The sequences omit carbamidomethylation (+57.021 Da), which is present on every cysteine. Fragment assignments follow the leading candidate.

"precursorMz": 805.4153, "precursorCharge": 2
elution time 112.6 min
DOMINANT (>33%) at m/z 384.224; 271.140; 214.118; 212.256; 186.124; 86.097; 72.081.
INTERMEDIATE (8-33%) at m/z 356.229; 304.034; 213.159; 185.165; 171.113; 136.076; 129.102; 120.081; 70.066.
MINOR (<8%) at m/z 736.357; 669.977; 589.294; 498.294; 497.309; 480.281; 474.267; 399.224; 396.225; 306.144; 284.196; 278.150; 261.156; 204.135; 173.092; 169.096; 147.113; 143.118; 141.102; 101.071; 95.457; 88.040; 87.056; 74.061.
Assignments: 72.08 imm(V), 86.10 imm(L/I), 87.06 a1, 88.04 imm(D), 120.08 imm(F), 129.10 y1-18, 136.08 imm(Y), 143.12 internal GL-28, 147.11 y1, 171.11 internal GL, 186.12 a2, 204.14 y2, 214.12 b2, 261.16 y3, 271.14 b3, 284.20 internal GLI, 356.23 a4, 384.22 b4, 399.22 internal GLID, 474.27 y5, 480.28 b5-17, 497.31 b5, 589.29 y6, 736.36 y7
Peptide: NVGLIDVYFDNVGGK
Conf.: 99%
Other candidates: none
Modifications: none | Chemical formula: C73H112N18O23 | Monoisotopic mass: 1608.8148 Da | Error: +0.8 ppm | Taxon: Cryptococcus neoformans

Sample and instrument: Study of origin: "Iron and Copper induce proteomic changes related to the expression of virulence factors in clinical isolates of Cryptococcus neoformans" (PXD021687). The sample was taken from Cryptococcus neoformans VNI. Conditions of this sample: strain: clinical isolate 2807 (VNI); material: cytoplasmic protein extract of yeast cells; medium: minimal medium. Enzyme used for proteolysis: trypsin. Instrument = Q Exactive HF.